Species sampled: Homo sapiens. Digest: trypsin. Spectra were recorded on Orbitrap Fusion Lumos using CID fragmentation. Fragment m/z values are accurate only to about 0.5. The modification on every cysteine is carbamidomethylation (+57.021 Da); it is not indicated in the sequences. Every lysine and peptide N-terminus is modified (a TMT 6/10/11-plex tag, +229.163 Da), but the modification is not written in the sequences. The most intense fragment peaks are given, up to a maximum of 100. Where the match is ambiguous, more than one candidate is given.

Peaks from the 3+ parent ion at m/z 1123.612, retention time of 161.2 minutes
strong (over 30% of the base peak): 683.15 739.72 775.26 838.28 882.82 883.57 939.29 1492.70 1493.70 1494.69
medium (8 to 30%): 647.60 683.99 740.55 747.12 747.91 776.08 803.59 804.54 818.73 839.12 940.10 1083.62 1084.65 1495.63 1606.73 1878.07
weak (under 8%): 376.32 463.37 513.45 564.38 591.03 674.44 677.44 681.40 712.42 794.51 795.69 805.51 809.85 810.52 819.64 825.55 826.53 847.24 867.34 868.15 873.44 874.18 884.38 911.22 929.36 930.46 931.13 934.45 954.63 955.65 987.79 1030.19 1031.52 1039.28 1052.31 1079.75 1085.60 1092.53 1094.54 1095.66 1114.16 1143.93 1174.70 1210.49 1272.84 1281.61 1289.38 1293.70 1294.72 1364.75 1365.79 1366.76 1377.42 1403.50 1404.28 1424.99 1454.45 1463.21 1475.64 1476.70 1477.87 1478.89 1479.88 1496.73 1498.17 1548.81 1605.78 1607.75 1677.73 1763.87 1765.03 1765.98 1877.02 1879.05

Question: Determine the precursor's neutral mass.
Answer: Subtract 1.00728 from the m/z and multiply the result by 3: 3367.814 Da.

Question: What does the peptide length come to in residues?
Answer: It has 26 residues.

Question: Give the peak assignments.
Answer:
y1 376.32
y2 463.37
y3 564.38
y4 677.44
y6 934.45
y7 1094.54
y10 1492.70
y10^2 747.12
y11 1605.78
y11^2 803.59
y14^2 911.22
b4 712.42
b5 825.55
b6 954.63
b7 1083.62
b9 1293.70
b9^2 647.60
b10 1364.75
b10^2 683.15
b11 1477.87
b11^2 739.72
b12 1548.81
b12^2 775.26
b13^2 818.73
b14^2 847.24
b15 1763.87
b15^2 882.82
b16 1877.02
b16^2 939.29
b17^2 987.79
b14-H2O^2 838.28
b5+i 826.53
b6+i 955.65
b7+i 1084.65
b10+i 1365.79
b11+i 1478.89
b15+i 1765.03

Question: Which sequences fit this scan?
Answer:
1) ILQQIEEPLALASGALPDWCEQLTSK - 0.99

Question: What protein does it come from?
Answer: E3 ubiquitin-protein ligase HECTD1 (HECTD1, Q9ULT8), residues 2045 to 2070.

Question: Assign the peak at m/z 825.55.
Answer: m/z 825.55 is assigned as b5, that is, the first 5 residues (ILQQI), charge 1+.